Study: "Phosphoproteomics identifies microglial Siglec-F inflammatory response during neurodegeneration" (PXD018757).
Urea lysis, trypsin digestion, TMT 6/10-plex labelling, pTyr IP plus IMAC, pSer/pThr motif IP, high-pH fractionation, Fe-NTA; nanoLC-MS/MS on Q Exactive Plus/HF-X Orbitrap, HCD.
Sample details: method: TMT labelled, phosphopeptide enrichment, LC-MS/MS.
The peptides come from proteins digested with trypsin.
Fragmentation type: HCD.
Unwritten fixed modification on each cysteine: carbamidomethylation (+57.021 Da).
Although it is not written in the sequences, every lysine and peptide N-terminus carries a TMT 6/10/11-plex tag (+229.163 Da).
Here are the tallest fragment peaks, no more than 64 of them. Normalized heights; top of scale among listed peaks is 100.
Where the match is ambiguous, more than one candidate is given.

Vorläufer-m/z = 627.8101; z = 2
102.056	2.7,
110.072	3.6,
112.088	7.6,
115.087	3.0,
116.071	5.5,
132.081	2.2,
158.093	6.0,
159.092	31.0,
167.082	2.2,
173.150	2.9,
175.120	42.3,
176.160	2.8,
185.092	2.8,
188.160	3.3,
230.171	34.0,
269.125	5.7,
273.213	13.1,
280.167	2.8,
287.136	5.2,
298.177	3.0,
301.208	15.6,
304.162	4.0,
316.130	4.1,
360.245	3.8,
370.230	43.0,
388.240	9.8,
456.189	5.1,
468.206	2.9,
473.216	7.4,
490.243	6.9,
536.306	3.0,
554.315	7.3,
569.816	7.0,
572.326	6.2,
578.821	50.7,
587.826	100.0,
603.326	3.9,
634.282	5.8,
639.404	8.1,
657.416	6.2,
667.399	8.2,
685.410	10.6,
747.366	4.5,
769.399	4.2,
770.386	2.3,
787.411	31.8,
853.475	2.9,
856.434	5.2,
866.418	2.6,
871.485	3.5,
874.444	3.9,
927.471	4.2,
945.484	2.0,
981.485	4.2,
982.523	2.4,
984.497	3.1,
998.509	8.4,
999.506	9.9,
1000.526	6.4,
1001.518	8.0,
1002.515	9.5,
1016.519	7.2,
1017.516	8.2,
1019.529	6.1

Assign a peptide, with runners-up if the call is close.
{"AS(+79.97)PSIWER": "99%"}

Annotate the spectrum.
102.056 = imm(E) | 112.088 = imm(R-NH3) | 158.093 = y1-NH3 | 159.092 = imm(W) | 167.082 = internal-PS-H2O | 175.120 = y1 | 185.092 = internal-PS | 230.171 = tag ion | 273.213 = a1 | 280.167 = internal-PSI-H2O | 287.136 = y2-NH3 | 298.177 = internal-PSI | 301.208 = b1 | 304.162 = y2 | 316.130 = internal-WE | 370.230 = b2-H3PO4 | 468.206 = b2 | 473.216 = y3-NH3 | 490.243 = y3 | 554.315 = b4-H3PO4 | 578.821 = precursor-H3PO4^2+ | 603.326 = y4 | 634.282 = b4-H2O | 667.399 = b5-H3PO4 | 747.366 = b5-H2O | 769.399 = y6-H2O | 770.386 = y6-NH3 | 787.411 = y6 | 853.475 = b6-H3PO4 | 856.434 = y7-H3PO4 | 982.523 = b7-H3PO4